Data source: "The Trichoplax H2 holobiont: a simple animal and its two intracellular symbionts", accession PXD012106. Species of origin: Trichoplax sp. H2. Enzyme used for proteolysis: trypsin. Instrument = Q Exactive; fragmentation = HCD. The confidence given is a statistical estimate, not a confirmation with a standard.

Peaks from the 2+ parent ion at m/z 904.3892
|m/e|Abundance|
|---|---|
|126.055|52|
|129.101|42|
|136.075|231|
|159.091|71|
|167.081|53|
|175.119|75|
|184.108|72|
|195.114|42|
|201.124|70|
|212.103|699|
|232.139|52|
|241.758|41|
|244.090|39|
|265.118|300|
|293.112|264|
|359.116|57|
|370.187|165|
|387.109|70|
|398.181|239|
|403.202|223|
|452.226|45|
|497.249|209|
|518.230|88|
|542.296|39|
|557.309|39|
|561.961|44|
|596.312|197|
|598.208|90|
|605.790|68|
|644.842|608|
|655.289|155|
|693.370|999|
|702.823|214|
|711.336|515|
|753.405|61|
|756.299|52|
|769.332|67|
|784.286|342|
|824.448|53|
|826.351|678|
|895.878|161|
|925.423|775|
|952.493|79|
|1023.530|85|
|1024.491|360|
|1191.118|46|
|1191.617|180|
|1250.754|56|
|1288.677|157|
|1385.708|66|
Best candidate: C[Pyro-carbamidomethyl]GWPNWVVGNHDNNR
Assignment confidence: 0.70
Not ruled out: none of these, probability 0.30
Explained peaks:
159.091	immonium W
175.119	y1
184.108	internal-PN-CO
212.103	internal-PN
359.116	a3
387.109	b3
398.181	internal-WPN
403.202	y3
497.249	internal-PNWV
518.230	y4
598.208	b5
605.790	y10²⁺
655.289	y5
702.823	y12-NH3²⁺
711.336	y12²⁺
769.332	y6
784.286	b6
826.351	y7
895.878	precursor-NH3²⁺
925.423	y8
1024.491	y9